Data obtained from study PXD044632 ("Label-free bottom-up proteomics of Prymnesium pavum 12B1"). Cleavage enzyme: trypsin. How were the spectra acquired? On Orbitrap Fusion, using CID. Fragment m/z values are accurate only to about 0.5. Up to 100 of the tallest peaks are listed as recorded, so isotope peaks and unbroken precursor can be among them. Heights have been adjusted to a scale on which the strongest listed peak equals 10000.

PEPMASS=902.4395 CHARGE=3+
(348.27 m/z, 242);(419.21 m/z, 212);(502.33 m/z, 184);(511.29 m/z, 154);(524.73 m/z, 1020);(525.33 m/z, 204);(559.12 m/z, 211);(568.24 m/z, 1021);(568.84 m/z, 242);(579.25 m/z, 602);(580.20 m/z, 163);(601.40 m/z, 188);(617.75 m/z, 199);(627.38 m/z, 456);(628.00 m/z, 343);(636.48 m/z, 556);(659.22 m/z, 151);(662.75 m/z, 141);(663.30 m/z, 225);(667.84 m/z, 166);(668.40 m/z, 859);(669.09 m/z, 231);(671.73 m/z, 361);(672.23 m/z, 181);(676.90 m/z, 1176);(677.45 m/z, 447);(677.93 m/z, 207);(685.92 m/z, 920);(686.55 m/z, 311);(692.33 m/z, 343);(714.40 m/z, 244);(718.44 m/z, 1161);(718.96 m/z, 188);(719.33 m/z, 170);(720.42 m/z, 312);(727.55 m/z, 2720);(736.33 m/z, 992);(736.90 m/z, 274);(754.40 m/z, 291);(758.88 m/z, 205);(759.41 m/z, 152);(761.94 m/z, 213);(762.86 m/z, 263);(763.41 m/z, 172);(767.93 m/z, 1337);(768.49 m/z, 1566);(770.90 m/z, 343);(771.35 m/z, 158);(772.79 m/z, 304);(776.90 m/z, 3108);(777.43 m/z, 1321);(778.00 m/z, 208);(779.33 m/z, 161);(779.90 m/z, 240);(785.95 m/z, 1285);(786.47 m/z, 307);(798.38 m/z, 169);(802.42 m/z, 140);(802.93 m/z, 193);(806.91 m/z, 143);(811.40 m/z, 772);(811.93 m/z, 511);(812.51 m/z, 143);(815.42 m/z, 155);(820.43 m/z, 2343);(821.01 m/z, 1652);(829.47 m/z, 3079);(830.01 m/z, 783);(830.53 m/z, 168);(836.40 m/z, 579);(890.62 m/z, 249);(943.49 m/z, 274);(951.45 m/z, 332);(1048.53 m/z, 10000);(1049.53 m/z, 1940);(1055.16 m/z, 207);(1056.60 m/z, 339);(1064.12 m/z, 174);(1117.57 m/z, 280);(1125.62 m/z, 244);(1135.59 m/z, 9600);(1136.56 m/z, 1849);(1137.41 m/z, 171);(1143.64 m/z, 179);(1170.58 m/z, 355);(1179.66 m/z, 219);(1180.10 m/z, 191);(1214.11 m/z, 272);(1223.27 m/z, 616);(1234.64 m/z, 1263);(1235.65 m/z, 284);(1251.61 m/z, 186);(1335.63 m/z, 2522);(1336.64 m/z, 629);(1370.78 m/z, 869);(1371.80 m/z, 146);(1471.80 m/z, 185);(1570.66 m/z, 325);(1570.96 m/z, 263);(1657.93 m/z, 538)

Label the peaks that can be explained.
y4 348.27 | y5 +A 419.21 | y6 +C(cam) 579.25 | y7 +L 692.33 | y9 +GS 836.40 | y10 +D 951.45 | y11 +P 1048.53 | y11²⁺ 524.73 | y12 +S 1135.59 | y12²⁺ 568.24 | y13 +V 1234.64 | y14 +T 1335.63 | y14²⁺ 668.40 | y16²⁺ +TV 768.49 | b9 943.49 | b10 +L 1056.60 | b12²⁺ +NT 636.48 | b13 +V 1370.78 | b13²⁺ 685.92 | b14 +T 1471.80 | b14²⁺ 736.33 | b15 +V 1570.96 | b15²⁺ 785.95 | b16 +S 1657.93 | b16²⁺ 829.47 | b23²⁺ 1179.66 | b24²⁺ +S 1223.27 | y12-H2O 1117.57 | b13-H2O²⁺ 676.90 | b14-H2O²⁺ 727.55 | b15-H2O²⁺ 776.90 | b16-H2O²⁺ 820.43 | b21-H2O²⁺ 1055.16 | b24-H2O²⁺ 1214.11 | y6 isotope 580.20 | y11 isotope 1049.53 | y12 isotope 1136.56 | y13 isotope 1235.65 | y14 isotope 1336.64 | b13 isotope 1371.80

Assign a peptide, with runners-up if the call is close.
TNLVGHTGYLNTVTVSPDGSLC(cam)ASGGK (99%)

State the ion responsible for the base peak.
m/z 1048.53 is labelled y11, which refers to the last 11 residues (PDGSLCASGGK), charge 1+.

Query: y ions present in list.
y4, y5, y6, y7, y9, y10, y11, y12, y13, y14 and y16.